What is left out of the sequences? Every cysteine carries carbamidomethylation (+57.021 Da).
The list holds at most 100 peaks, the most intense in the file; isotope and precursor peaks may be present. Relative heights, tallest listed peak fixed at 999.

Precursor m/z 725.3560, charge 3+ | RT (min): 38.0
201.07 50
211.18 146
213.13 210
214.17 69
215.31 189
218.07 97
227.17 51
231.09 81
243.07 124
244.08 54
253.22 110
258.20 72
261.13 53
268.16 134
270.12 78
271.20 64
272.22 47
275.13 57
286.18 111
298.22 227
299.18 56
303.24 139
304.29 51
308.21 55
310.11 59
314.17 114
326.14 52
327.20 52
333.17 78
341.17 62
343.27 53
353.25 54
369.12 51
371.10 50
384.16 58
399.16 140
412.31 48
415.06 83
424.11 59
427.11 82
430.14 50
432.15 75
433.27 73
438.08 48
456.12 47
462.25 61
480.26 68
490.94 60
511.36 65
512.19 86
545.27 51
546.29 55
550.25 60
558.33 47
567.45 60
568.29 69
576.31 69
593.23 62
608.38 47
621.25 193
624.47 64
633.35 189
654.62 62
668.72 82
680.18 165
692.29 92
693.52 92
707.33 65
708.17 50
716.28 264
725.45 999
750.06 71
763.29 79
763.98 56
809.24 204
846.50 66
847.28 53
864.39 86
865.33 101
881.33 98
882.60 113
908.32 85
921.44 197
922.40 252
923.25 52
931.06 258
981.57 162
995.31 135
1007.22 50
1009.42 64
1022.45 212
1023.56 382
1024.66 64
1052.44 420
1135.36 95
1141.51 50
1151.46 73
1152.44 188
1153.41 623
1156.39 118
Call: IVTPAVYHHFQMEAPRYD (99%)
Monoisotopic mass: 2173.0415 Da; Error: +2.1 ppm; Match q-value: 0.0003; Source protein: Holliday junction branch migration complex subunit RuvB (ruvB, O32055); Position in protein: 317-334; Organism: Bacillus subtilis; Neutral mass: 2173.046 Da; Order not fixed by the main ion series: I1-V2, A5-Y7, Q11-E13, P15-D18
Peak labels: 716.28 is y11²⁺ | 931.06 is y15²⁺ | 213.13 is b2 | 621.25 is y5 | 981.57 is y16²⁺ | 1156.39 is y9 | 314.17 is b3 | 882.60 is y14²⁺ | 286.18 is a3 | 881.33 is y7 or b8 | 864.39 is y7-NH3 or b8-NH3 | 1009.42 is y8 | 550.25 is y4

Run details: The sample analysed here came from Bacillus subtilis subsp. subtilis NCIB 3610 = ATCC 6051 = DSM 10. The sample: strain: NCIB 3610; material: pellicle biofilm cells; time: 28 h. The peptides result from digestion with trypsin. Fragmentation = HCD. MS2 resolution: low (0.5 m/z tolerance).